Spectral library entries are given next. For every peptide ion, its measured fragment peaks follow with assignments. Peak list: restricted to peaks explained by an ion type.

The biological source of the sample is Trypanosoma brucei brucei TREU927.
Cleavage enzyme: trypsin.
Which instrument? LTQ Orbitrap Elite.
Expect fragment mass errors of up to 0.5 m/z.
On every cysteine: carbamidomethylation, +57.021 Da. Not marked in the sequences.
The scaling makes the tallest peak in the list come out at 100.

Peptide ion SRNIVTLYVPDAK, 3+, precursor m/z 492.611
m/z: 336.21 rel: 12 label: b6 2+
m/z: 346.70 rel: 25 label: y6 2+
m/z: 392.69 rel: 46 label: b7 2+
m/z: 394.08 rel: 14 label: y7-H2O 2+
m/z: 403.36 rel: 18 label: y7 2+
m/z: 429.96 rel: 61 label: y4
m/z: 453.86 rel: 32 label: y8 2+
m/z: 465.33 rel: 34 label: b8-H2O 2+
m/z: 474.27 rel: 100 label: b8 2+
m/z: 523.77 rel: 28 label: b9 2+
m/z: 671.21 rel: 53 label: b6
m/z: 906.54 rel: 19 label: y8
Est. probability: 99%

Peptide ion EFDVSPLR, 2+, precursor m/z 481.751
m/z: 175.09 rel: 2 label: y1
m/z: 277.19 rel: 3 label: b2
m/z: 343.68 rel: 2 label: y6 2+
m/z: 374.18 rel: 7 label: b3-H2O
m/z: 385.21 rel: 35 label: y3
m/z: 386.26 rel: 3 label: y3 isotope
m/z: 472.31 rel: 100 label: y4
m/z: 473.20 rel: 31 label: y4 isotope
m/z: 491.25 rel: 2 label: b4
m/z: 560.20 rel: 19 label: b5-H2O
m/z: 571.43 rel: 4 label: y5
m/z: 686.37 rel: 8 label: y6
m/z: 770.40 rel: 2 label: b7-H2O
Est. probability: 99%

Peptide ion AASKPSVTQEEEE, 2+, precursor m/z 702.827
m/z: 277.12 rel: 7 label: y2
m/z: 340.26 rel: 16 label: b4-H2O
m/z: 358.15 rel: 15 label: b4
m/z: 388.18 rel: 18 label: y3-H2O
m/z: 406.19 rel: 9 label: y3
m/z: 517.25 rel: 6 label: y4-H2O
m/z: 535.14 rel: 15 label: y4
m/z: 542.28 rel: 12 label: b6
m/z: 555.78 rel: 7 label: b11-H2O 2+
m/z: 564.76 rel: 32 label: b11 2+
m/z: 629.36 rel: 87 label: b12 2+
m/z: 631.77 rel: 41 label: y11 2+
m/z: 641.34 rel: 100 label: b7
m/z: 642.36 rel: 24 label: b7 isotope
m/z: 645.27 rel: 7 label: y5-H2O
m/z: 663.22 rel: 15 label: y5
m/z: 693.86 rel: 45 label: p-H2O 2+
m/z: 742.46 rel: 25 label: b8
m/z: 743.53 rel: 8 label: b8 isotope
m/z: 746.26 rel: 7 label: y6-H2O
m/z: 764.29 rel: 62 label: y6
m/z: 765.34 rel: 24 label: y6 isotope
m/z: 870.49 rel: 58 label: b9
m/z: 871.57 rel: 10 label: b9 isotope
m/z: 999.48 rel: 42 label: b10
m/z: 1000.62 rel: 14 label: b10 isotope
m/z: 1029.51 rel: 9 label: y9-H2O
m/z: 1047.43 rel: 59 label: y9
m/z: 1048.45 rel: 20 label: y9 isotope
m/z: 1111.59 rel: 6 label: b11-NH3
m/z: 1128.58 rel: 65 label: b11
m/z: 1129.62 rel: 19 label: b11 isotope
m/z: 1257.61 rel: 8 label: b12
m/z: 1262.55 rel: 6 label: y11
Est. probability: 99%